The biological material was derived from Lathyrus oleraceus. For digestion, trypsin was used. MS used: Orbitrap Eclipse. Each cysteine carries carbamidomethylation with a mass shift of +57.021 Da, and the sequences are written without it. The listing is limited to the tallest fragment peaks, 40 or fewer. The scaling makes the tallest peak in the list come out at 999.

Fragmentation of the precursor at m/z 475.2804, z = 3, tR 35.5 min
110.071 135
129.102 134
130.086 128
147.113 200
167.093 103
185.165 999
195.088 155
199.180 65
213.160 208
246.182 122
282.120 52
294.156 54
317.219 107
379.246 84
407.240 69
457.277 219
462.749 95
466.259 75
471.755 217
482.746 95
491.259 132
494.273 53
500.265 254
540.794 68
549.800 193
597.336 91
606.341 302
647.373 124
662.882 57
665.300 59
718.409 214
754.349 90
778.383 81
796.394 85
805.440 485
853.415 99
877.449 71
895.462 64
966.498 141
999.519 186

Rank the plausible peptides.
VILVGHSAGSSVAVK
P(correct): 99%
Alternative assignments: n/a

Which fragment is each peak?
y1 147.113; y2 246.182; y3 317.219; y7 647.373; y8 718.409; y9 805.440; y10++ 471.755; y11 999.519; y11++ 500.265; y12++ 549.800; y13++ 606.341; y14++ 662.882; b2 213.160; y1-H2O 129.102; y1-NH3 130.086; y10-H2O++ 462.749; y11-H2O++ 491.259; y12-H2O++ 540.794; y13-H2O++ 597.336; a2 185.165; internal-GH-CO 167.093; internal-GH 195.088; internal-GHS 282.120; internal-VGH 294.156; internal-LVGH 407.240; immonium H 110.071

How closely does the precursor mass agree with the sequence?
The theoretical m/z is 475.2804, which gives an error of -0.1 ppm.

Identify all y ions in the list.
y1, y2, y3, y7, y8, y9, y10, y11, y12, y13 and y14.

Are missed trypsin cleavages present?
None.